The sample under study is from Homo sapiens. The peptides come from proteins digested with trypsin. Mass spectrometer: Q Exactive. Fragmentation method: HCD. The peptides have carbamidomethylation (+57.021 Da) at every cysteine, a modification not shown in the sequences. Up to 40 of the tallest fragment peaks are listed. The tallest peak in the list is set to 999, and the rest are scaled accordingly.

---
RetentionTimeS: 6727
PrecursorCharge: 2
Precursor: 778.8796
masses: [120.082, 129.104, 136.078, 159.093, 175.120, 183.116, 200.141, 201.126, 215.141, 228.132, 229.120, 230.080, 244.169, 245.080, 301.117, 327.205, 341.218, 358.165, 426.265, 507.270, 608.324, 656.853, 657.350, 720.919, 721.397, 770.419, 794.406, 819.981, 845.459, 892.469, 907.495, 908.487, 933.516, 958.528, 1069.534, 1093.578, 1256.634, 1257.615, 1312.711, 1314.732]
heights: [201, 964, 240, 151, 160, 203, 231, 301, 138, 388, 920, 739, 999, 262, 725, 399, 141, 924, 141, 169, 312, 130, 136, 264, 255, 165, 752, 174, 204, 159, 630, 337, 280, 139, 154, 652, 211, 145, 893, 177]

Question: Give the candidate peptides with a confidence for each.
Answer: DNAYWLWTFQGR (prob. 0.99)

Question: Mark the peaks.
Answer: immonium F (120.082) | immonium Y (136.078) | immonium W (159.093) | y1 (175.120) | b2 (230.080) | b3 (301.117) | y4 (507.270) | y5 (608.324) | y6 (794.406) | y7 (907.495) | y8 (1093.578) | y9 (1256.634)

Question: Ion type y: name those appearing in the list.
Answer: y1, y4, y5, y6, y7, y8 and y9.

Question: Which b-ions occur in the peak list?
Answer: b2 and b3.

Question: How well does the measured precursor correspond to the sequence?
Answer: theoretical_mz=778.8677; error=+15.3 ppm.

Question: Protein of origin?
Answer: Eukaryotic translation initiation factor 3 subunit B (EIF3B, P55884), residues 678 to 689.